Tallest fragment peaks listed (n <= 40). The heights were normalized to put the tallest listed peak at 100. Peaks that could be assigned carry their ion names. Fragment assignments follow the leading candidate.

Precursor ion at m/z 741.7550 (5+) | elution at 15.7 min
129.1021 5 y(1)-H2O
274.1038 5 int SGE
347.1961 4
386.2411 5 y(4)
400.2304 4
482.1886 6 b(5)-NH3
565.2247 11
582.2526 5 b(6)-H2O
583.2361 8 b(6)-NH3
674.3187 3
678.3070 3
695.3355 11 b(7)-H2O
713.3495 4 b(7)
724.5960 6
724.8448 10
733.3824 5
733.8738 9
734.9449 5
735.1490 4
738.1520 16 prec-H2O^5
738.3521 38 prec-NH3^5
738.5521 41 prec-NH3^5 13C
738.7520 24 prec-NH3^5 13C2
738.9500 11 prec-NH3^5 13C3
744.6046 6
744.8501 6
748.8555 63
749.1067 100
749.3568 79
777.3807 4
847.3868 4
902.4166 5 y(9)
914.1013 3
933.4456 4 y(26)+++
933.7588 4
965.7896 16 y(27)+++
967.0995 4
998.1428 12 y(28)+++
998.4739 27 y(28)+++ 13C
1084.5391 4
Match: QPSGETLPPAEDETRFAPKENGGEHKDENSAPAAK
Probability: 60%
Neutral mass: 3703.739 Da

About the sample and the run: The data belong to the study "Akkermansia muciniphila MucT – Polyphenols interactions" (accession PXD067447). The sample under study is from Akkermansia muciniphila ATCC BAA-835. Sample conditions: strain: MucT (ATCC BAA-835); material: cells; medium: basal medium; treatment: vehicle control; time: 21 h. The protein sample was treated with trypsin for digestion. Instrument = Orbitrap Exploris 480; fragmentation = HCD.